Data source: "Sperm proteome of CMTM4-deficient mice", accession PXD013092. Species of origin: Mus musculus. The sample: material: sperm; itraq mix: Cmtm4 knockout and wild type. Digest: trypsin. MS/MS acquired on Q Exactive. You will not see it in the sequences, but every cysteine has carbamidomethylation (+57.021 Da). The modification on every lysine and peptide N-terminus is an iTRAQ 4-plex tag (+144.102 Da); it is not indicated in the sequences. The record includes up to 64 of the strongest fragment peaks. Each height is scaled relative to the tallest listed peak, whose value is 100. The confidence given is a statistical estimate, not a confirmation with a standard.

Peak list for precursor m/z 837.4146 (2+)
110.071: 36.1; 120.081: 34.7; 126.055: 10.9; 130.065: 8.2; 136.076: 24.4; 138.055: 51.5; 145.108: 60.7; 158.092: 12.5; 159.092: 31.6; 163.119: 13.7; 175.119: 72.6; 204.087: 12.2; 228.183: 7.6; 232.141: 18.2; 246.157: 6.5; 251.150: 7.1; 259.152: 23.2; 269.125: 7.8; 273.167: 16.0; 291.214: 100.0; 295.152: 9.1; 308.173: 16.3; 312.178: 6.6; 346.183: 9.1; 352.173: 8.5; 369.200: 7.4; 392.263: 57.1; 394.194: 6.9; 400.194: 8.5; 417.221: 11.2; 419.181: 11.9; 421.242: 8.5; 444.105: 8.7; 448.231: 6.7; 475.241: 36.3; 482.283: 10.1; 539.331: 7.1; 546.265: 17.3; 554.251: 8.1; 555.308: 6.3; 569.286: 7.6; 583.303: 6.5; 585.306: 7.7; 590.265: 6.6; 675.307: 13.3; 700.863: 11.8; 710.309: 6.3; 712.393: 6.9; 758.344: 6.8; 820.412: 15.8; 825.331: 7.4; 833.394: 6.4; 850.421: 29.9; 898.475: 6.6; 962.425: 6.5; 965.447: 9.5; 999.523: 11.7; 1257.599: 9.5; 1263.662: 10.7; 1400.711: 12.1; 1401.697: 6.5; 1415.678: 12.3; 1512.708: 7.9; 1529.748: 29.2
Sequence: NSAEETWMVIHGR (prob. 99%)
PTMs: only the fixed ones | Monoisotopic mass: 1672.8113 Da | Precursor error: +2.0 ppm | Matched intensity: 39% | Species: Mus musculus | Stretches of unproven order: M8-V9
Annotation:
175.119 y1 +R
232.141 y2 +G
369.200 y3 +H
482.283 y4 +I
712.393 y6 +MV
898.475 y7 +W
999.523 y8 +T
1257.599 y10 +EE
1415.678 y12 +SA
259.152 b1 +N
346.183 b2 +S
417.221 b3 +A
546.265 b4 +E
675.307 b5 +E
962.425 b7 +TW
158.092 y1-NH3
352.173 y3-NH3
400.194 b3-NH3
758.344 b6-H2O
308.173 IHG internal
110.071 imm. H
159.092 imm. W
145.108 tag ion